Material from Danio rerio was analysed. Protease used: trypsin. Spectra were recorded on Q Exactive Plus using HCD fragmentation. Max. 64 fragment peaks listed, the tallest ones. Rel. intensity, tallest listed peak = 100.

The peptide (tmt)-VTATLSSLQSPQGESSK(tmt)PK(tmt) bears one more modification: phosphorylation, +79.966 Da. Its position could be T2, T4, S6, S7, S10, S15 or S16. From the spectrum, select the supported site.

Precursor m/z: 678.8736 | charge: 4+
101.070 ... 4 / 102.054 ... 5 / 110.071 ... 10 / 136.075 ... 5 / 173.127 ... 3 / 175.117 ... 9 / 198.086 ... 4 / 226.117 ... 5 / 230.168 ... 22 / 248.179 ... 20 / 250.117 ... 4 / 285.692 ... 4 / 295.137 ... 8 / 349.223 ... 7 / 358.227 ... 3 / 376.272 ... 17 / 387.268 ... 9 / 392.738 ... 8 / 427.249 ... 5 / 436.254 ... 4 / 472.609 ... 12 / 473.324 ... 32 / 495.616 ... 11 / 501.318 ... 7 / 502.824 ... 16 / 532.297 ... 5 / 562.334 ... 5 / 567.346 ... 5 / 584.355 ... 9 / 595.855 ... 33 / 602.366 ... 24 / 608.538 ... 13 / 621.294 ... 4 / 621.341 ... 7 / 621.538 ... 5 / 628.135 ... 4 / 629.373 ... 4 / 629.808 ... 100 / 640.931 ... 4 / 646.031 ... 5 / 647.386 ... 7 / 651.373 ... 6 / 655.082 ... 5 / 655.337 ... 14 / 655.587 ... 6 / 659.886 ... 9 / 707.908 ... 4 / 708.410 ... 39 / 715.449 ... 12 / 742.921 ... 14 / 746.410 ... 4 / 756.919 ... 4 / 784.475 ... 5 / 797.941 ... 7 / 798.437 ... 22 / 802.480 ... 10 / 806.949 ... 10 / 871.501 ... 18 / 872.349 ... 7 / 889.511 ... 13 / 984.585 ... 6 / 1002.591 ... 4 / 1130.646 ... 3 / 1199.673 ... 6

Localized to S10: (tmt)-VTATLSSLQS(ph)PQGESSK(tmt)PK(tmt). With the modification on S10 there is a fit to b7 at 889.511, b8 at 1002.591 and b9 at 1130.646; with it on S7 there is not. On the basis of b6 at 802.480, b7 at 889.511 and b8 at 1002.591, the site that fits is S10, not S6. Ion(s) y5++ at 502.824, y7++ at 595.855 and y9++ at 708.410: match for S10, no match for S15.

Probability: 0.99
Assigned peaks:
m/z 101.070: Imm-Q
m/z 102.054: Imm-E
m/z 226.117: PQ internal
m/z 230.168: intact tag
m/z 376.272: y1
m/z 472.609: y9+++
m/z 473.324: y2
m/z 501.318: b3
m/z 502.824: y5++
m/z 567.346: y6++
m/z 584.355: b4-H2O
m/z 595.855: y7++
m/z 602.366: b4
m/z 629.373: SSK(tmt)P internal
m/z 651.373: y8-NH3++
m/z 659.886: y8++
m/z 708.410: y9++
m/z 715.449: b5
m/z 742.921: y10-H3PO4++
m/z 784.475: b6-H2O
m/z 802.480: b6
m/z 806.949: y11-H3PO4++
m/z 871.501: b7-H2O
m/z 889.511: b7
m/z 984.585: b8-H2O
m/z 1002.591: b8
m/z 1130.646: b9
m/z 1199.673: b10-H3PO4